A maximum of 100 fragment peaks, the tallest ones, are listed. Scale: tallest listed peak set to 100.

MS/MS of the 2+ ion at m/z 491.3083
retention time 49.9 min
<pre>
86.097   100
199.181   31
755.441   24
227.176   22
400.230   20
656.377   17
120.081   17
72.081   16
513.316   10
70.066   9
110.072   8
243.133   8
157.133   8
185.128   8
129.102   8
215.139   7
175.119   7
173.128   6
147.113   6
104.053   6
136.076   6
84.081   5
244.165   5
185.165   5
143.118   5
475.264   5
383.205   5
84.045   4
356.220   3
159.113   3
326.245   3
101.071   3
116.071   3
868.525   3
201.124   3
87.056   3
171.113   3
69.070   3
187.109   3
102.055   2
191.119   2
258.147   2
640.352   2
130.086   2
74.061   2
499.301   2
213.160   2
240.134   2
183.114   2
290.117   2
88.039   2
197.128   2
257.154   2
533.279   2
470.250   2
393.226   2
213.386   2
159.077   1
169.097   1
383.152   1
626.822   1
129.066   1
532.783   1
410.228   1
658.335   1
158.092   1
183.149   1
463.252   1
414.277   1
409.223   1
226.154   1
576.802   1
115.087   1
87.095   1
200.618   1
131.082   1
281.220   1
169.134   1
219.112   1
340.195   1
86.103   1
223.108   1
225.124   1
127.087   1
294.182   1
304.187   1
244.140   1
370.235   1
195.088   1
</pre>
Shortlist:
  ILVE(me)LPGAR - fairly high
Calculated monoisotopic mass: 980.6019 Da
Mass error: +0.2 ppm
Explained intensity: 62%
Bond coverage: 6 of 8
Precursor neutral mass: 980.602 Da
Stretches of unproven order: P6-A8
Fragment matches: 70.066: immonium P, 72.081: immonium V, 86.097: immonium L/I, 101.071: int(GA-CO), 129.066: int(GA), 158.092: y1-NH3, 175.119: y1, 185.165: int(LV-CO), 199.181: a2, 200.618: y4²⁺, 213.160: int(LV), 215.139: int(VE(me)-CO), 225.124: int(VE(me)-H2O), 227.176: b2, 243.133: int(VE(me)), 326.245: b3, 356.220: int(LVE(me)), 383.205: y4-NH3, 400.230: y4, 513.316: y5, 656.377: y6, 755.441: y7, 868.525: y8

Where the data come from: This sample is of Maribacter sp. MAR_2009_72 origin. Cells pelleted, bead-beating lysis, short SDS-PAGE run, in-gel trypsin digestion, C18 desalting; EASY-nLC 1200 with self-packed C18 column, 85 min gradient, Q Exactive HF data-dependent top 15 acquisition, label-free quantification. Experimental condition: strain: MAR_2009_72 (DSM 29384); material: cells; medium: HaHa_100V with 0.3 g/L casamino acids; treatment: galactose; dose: 2 g/L; time: harvest at OD600 0.25. Proteins were proteolysed with trypsin. Fragmentation was carried out by HCD, with Q Exactive HF as the instrument.